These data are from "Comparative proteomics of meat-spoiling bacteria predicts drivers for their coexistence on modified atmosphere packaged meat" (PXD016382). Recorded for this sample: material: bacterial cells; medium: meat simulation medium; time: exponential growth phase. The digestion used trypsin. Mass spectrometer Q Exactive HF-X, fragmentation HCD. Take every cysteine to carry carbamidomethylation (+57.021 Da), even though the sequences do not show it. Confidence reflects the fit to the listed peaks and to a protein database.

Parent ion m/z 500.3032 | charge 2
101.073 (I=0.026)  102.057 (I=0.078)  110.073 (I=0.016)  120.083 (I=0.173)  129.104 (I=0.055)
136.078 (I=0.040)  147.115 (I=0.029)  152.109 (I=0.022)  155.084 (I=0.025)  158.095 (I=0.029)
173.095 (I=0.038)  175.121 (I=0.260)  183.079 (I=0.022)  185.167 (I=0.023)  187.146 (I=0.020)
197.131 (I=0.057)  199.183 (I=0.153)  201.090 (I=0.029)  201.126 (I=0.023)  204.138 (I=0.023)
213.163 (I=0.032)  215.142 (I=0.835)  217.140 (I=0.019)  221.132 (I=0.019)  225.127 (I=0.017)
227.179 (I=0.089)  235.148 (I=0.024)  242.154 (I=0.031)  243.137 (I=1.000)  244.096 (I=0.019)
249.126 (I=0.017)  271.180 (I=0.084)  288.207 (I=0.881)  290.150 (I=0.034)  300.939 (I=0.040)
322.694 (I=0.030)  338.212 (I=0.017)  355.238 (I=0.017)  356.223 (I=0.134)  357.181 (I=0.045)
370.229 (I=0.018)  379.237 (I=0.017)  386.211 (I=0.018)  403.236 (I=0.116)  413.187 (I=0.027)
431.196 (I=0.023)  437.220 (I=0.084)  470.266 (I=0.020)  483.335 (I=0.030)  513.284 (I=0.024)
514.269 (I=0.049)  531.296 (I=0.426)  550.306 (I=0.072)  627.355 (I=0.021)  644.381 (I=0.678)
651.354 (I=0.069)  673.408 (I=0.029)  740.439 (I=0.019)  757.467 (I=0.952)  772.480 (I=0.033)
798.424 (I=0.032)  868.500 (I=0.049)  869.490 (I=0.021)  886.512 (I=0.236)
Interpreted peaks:
y1 +R: 175.121
y2 +L: 288.207
y3 +D: 403.236
y4 +Q: 531.296
y5 +L: 644.381
y5 2+: 322.694
y6 +I: 757.467
y6 2+: 379.237
y7 +E: 886.512
b2 +LE: 243.137
b3 +I: 356.223
y1-NH3: 158.095
y2-NH3: 271.180
y3-NH3: 386.211
y4-H2O: 513.284
y4-NH3: 514.269
y5-NH3: 627.355
y6-NH3: 740.439
y6-H2O 2+: 370.229
y7-H2O: 868.500
y7-NH3: 869.490
b2-H2O: 225.127
b3-H2O: 338.212
a2: 215.142
IL-CO internal: 199.183
IL internal: 227.179
LQ internal: 242.154
QD internal: 244.096
ILQ internal: 355.238
LQD internal: 357.181
ILQD internal: 470.266
Q immonium: 101.073
E immonium: 102.057
Assignment: LEILQDLR (very high, 99%)
Monoisotopic mass: 998.5760 Da
Precursor error: +15.8 ppm
Backbone bonds with an ion: 7 of 7
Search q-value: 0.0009
Order not shown by the fragments: none